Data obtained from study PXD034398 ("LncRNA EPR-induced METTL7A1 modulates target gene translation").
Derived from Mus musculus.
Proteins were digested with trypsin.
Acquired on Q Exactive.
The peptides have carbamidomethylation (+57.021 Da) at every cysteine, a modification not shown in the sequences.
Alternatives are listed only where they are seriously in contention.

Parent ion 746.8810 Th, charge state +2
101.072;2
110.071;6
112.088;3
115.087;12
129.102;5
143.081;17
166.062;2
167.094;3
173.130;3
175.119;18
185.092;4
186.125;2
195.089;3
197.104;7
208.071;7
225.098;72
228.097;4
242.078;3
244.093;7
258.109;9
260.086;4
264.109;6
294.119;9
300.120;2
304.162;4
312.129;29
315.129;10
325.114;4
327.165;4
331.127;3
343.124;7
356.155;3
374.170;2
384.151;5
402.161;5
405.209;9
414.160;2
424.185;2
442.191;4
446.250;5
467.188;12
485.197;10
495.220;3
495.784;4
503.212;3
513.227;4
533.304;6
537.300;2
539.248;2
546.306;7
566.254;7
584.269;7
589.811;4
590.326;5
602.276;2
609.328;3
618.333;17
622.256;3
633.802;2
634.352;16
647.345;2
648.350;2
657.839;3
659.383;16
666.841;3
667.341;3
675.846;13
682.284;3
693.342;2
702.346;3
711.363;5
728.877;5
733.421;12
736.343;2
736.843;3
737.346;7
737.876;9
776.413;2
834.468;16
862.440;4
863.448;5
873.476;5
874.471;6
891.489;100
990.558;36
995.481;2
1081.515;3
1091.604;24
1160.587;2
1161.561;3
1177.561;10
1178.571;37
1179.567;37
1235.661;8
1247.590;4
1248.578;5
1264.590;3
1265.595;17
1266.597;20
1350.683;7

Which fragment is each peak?
mz,ion
175.12,y1 +R
304.16,y2 +E
405.21,y3 +T
533.30,y4 +K
634.35,y5 +T
733.42,y6 +V
834.47,y7 +T
891.49,y8 +G
446.25,y8^2+
990.56,y9 +V
495.78,y9^2+
1091.60,y10 +T
546.31,y10^2+
1235.66,y12 +GS
618.33,y12^2+
1350.68,y13 +D
675.85,y13^2+
711.36,y14^2+ +A
143.08,b2 +AA
258.11,b3 +D
315.13,b4 +G
402.16,b5 +S
503.21,b6 +T
602.28,b7 +V
873.48,y8-H2O
537.30,y10-H2O^2+
609.33,y12-H2O^2+
666.84,y13-H2O^2+
384.15,b5-H2O
485.20,b6-H2O
584.27,b7-H2O
115.09,a2
374.17,a5
737.88,p-H2O^2+
242.08,internal-DGS-H2O
244.09,internal-ADG
260.09,internal-DGS
331.13,internal-ADGS
112.09,immonium R-NH3
667.34,y13-H2O^2+ 13C

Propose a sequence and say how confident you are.
AADGSTVGTVTKTER
Probability correct: 0.99

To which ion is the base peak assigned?
mz=891.489; ion=y8; description=the last 8 residues (GTVTKTER), charge 1+

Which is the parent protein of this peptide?
Smoothelin (Smtn, Q921U8), residues 655 to 669.

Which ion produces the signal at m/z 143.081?
m/z 143.081 represents b2, namely the first 2 residues (AA), charge 1+.

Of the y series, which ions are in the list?
y1, y2, y3, y4, y5, y6, y7, y8, y9, y10, y12, y13 and y14.